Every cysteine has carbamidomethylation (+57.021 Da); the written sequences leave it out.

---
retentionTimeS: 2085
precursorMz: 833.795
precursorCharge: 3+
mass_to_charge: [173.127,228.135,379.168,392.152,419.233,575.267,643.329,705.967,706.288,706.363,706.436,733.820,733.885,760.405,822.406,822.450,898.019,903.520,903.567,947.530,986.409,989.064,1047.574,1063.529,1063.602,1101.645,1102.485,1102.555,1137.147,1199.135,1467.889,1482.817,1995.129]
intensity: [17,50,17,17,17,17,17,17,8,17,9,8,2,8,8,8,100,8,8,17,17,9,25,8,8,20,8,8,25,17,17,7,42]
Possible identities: {"INYNTVGGVNGPLVILDNVKFPR": "90%"}
Mods: none; Chemical formula: C114H183N31O32; Share of listed intensity explained: 44%; Bond coverage: 6 of 22; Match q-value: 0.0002
Interpreted peaks:
b2	228.135
y3	419.233
y17 2+	898.019
y19-H2O 2+	989.064
y9	1101.645
y13	1467.889
y19	1995.129

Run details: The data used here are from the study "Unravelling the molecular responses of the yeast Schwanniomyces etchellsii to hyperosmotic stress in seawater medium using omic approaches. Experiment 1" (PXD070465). Digested with trypsin. The spectra were recorded on TripleTOF 6600+.